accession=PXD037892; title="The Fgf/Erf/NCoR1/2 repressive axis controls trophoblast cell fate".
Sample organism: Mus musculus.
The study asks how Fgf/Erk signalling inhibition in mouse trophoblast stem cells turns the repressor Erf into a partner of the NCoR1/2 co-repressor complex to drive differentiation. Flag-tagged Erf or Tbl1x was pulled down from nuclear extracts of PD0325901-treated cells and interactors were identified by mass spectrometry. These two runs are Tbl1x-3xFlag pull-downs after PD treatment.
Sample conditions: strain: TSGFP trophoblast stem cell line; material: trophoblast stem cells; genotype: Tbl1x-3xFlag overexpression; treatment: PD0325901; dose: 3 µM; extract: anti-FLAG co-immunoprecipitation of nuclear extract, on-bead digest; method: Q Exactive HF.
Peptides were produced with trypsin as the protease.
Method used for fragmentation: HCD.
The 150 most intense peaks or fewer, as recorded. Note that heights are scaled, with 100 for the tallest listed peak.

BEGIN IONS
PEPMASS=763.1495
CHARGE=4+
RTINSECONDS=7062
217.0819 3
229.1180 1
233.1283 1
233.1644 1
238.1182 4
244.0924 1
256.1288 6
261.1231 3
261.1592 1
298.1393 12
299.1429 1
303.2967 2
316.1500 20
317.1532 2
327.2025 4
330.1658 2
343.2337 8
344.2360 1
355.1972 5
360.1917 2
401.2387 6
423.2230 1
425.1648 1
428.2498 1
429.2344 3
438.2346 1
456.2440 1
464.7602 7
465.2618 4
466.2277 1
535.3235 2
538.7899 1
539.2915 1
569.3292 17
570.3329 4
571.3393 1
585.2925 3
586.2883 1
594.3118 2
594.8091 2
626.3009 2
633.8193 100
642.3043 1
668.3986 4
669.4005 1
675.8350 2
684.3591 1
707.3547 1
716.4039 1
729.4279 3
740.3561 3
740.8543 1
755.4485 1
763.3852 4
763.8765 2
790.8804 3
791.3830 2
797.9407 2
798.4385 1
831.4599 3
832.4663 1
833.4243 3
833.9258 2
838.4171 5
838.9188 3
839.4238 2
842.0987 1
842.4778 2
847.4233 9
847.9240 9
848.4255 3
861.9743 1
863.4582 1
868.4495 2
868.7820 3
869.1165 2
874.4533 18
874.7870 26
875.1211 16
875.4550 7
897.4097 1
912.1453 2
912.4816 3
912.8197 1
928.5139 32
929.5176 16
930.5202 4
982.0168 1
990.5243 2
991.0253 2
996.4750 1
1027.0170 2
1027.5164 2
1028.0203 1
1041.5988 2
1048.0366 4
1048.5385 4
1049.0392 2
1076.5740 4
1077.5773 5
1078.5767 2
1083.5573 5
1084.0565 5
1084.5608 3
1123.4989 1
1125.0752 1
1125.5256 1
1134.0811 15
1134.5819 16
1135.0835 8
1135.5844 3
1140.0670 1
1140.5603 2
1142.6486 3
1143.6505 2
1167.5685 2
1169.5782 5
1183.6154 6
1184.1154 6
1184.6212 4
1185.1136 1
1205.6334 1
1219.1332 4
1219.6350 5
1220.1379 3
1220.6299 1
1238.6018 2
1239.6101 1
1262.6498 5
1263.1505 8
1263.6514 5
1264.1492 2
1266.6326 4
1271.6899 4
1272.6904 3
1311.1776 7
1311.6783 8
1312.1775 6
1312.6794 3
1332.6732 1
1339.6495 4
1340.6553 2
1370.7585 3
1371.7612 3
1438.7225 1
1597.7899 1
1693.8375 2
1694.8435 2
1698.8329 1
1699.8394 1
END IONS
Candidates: {"VTDLPSAVTADQESHKVETLPYVPEPVK": "99%"}
Monoisotopic mass: 3048.5655 Da; Mass error: +1.1 ppm; Organism: Mus musculus; Order not shown by the fragments: V1-D3, Q12-E13, S14-K16, P24-E25, P26-K28
Fragment assignments: 928.5139 is y8; 874.7870 is y24+++ isotope; 316.1500 is b3; 874.4533 is y24+++; 569.3292 is y5; 875.1211 is y24+++ 2nd isotope; 1134.5819 is y20++ isotope; 929.5176 is y8 isotope; 1134.0811 is y20++; 298.1393 is b3-H2O; 1135.0835 is y20++ 2nd isotope; 1311.6783 is y24++ isotope; 343.2337 is y3; 1263.1505 is y23++ isotope; 1311.1776 is y24++; 875.4550 is y24+++ 3rd isotope; 464.7602 is y8++; 1184.1154 is y21++ isotope; 256.1288 is internal PSA; 1183.6154 is y21++; 401.2387 is a4; 1312.1775 is y24++ 2nd isotope; 1219.6350 is y22++ isotope; 355.1972 is internal PSAV; 1263.6514 is y23++ 2nd isotope; 1084.0565 is y19++ isotope; 1262.6498 is y23++; 1083.5573 is y19++; 570.3329 is y5 isotope; 1184.6212 is y21++ 2nd isotope; 668.3986 is y6; 238.1182 is internal PSA-H2O; 1271.6899 is y11; 1048.5385 is y18++ isotope; 1219.1332 is y22++; 930.5202 is y8 2nd isotope; 465.2618 is y8++ isotope; 1048.0366 is y18++; 831.4599 is y7; 1084.5608 is y19++ 2nd isotope; 1135.5844 is y20++ 3rd isotope; 1370.7585 is y12; 1142.6486 is y10; 1312.6794 is y24++ 3rd isotope; 1371.7612 is y12 isotope; 1220.1379 is y22++ 2nd isotope; 429.2344 is b4; 217.0819 is internal TD; 261.1231 is internal PY; 912.4816 is y25+++ isotope; 1272.6904 is y11 isotope; 330.1658 is internal TDL; 317.1532 is b3 isotope; 1041.5988 is y9; 990.5243 is y17++; 1049.0392 is y18++ 2nd isotope; 1264.1492 is y23++ 3rd isotope; 1143.6505 is y10 isotope; 991.0253 is y17++ isotope; 360.1917 is internal PYV; 912.1453 is y25+++; 299.1429 is b3-H2O isotope; 233.1283 is internal PY-CO; 684.3591 is b7; 586.2883 is internal PYVPE; 996.4750 is b19-NH3++; 244.0924 is internal DQ; 669.4005 is y6 isotope; 832.4663 is y7 isotope; 456.2440 is y8-NH3++; 861.9743 is y15++; 423.2230 is internal VPEP; 229.1180 is internal DL; 842.0987 is y23+++; 1185.1136 is y21++ 3rd isotope; 982.0168 is y17-NH3++; 344.2360 is y3 isotope; 571.3393 is y5 2nd isotope; 1125.0752 is y20-H2O++; 912.8197 is y25+++ 2nd isotope; 1220.6299 is y22++ 3rd isotope